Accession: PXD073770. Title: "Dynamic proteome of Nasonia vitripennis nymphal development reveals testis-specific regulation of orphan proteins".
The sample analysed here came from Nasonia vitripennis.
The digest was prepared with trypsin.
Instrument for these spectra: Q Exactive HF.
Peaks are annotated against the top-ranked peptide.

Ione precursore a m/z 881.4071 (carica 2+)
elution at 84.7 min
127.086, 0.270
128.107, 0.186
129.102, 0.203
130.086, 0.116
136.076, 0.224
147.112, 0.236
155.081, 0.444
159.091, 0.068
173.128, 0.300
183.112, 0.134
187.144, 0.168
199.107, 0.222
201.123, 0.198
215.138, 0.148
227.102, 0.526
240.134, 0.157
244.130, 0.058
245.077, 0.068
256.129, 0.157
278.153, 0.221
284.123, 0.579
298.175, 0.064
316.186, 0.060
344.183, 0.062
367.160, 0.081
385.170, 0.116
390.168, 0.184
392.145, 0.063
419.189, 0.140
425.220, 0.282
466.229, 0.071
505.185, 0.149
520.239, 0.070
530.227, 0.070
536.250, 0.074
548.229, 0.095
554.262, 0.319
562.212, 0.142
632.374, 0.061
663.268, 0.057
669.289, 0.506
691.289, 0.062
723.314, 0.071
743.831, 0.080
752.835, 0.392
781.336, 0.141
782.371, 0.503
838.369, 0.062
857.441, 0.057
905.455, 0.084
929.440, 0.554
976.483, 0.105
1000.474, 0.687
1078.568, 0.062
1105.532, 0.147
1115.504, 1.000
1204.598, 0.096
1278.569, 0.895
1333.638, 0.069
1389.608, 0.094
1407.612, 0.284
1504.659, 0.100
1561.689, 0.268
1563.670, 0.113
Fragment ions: 147.11 y1; 278.15 y2; 425.22 y3; 554.26 y4; 669.29 y5; 782.37 y6; 929.44 y7; 1000.47 y8; 1115.50 y9; 1278.57 y10; 1407.61 y11; 1504.66 y12; 752.84 y12(2+); 1561.69 y13; 201.12 b2; 129.10 y1-H2O; 130.09 y1-NH3; 536.25 y4-H2O; 1389.61 y11-H2O; 743.83 y12-H2O(2+); 183.11 b2-H2O; 240.13 b3-H2O; 466.23 b5-H2O; 173.13 a2; 127.09 int. GP-CO; 155.08 int. GP; 199.11 int. PE-CO; 227.10 int. PE; 245.08 int. DE; 256.13 int. TGP; 284.12 int. GPE; 385.17 int. TGPE; 392.15 int. DEF; 136.08 imm Y
Candidate: VTGPEYDAFIDEFMK 0.99
Calculated mass: 1760.7967 Da
Precursor mass error: +1.6 ppm
Matched intensity: 78%
Backbone bonds with an ion: 13 of 14
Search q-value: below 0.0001
Observed mass: 1760.800 Da
Order taken from the database: V1-T2
Probable co-eluting peptide: TITLEVEASDTIENVK (2+, m/z 881.46): 215.14 b2; 316.19 b3; 905.46 y8; 1105.53 y10; 1204.60 y11; 1333.64 y12